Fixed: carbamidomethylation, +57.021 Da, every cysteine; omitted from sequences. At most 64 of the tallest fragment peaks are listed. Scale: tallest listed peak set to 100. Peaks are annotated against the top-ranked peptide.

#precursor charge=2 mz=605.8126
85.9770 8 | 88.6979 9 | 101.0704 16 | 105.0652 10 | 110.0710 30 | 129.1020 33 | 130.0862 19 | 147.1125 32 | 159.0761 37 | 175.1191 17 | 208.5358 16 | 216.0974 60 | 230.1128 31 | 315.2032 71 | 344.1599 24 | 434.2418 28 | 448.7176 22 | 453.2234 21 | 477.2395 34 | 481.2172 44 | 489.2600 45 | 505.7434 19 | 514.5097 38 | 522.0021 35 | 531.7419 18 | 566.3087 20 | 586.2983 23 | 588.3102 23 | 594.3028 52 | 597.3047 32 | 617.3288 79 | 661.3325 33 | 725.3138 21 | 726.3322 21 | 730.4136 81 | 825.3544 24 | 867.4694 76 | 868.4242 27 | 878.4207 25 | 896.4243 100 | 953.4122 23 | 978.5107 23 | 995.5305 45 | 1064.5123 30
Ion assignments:
m/z 147.1125: y1 +K
m/z 315.2032: y3 +PA
m/z 617.3288: y6 +STN
m/z 730.4136: y7 +I
m/z 867.4694: y8 +H
m/z 434.2418: y8++
m/z 995.5305: y9 +Q
m/z 216.0974: b2 +SQ
m/z 344.1599: b3 +Q
m/z 481.2172: b4 +H
m/z 594.3028: b5 +I
m/z 896.4243: b8 +STN
m/z 448.7176: b8++
m/z 1064.5123: b10 +PA
m/z 129.1020: y1-H2O
m/z 130.0862: y1-NH3
m/z 978.5107: y9-NH3
m/z 489.2600: y9-H2O++
m/z 878.4207: b8-H2O
m/z 453.2234: a4
m/z 566.3087: a5
m/z 868.4242: a8
m/z 597.3047: prec-NH3++
m/z 101.0704: immonium Q
m/z 110.0710: immonium H
Likeliest peptide: SQQHISTNPAK
Assignment confidence: 99%
Other contenders: n/a
Modifications: none
Precursor mass error: +0.4 ppm
Intensity explained: 70%
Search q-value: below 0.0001
From protein: Mannosyltransferase (TGME49_321660, S8FBL6)
Precursor neutral mass: 1209.611 Da

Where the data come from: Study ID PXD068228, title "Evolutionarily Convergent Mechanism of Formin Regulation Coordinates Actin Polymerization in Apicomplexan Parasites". This one is from Toxoplasma gondii ME49. The sample was digested using trypsin. The instrument was Orbitrap Eclipse.